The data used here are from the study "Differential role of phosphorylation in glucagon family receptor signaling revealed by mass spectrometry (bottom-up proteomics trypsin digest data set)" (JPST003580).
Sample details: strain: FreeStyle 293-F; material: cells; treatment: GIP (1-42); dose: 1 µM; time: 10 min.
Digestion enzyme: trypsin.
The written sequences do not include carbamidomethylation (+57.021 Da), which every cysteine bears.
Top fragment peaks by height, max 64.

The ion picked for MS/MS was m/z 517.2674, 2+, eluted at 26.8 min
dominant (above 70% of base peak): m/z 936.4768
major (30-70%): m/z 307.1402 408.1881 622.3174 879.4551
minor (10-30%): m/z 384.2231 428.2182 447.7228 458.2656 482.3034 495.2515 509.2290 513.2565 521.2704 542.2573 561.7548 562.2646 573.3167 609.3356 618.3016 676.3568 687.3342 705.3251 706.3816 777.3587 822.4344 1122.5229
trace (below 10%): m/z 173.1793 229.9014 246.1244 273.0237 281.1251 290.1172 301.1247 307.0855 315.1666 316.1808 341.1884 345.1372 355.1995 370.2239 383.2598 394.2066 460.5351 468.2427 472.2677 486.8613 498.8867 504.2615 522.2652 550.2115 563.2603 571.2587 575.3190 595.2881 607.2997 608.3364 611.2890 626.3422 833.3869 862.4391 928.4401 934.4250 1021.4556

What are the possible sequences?
PSKAEITCK
Est. probability: 98%

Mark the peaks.
290.1172  y2-NH3
307.1402  y2
355.1995  b7-H2O 2+
384.2231  b4
408.1881  y3
495.2515  b5-H2O
513.2565  b5
521.2704  y4
608.3364  b6-H2O
626.3422  b6
936.4768  y8

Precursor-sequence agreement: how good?
The mass error is -6.9 ppm, as the calculated m/z is 517.2710.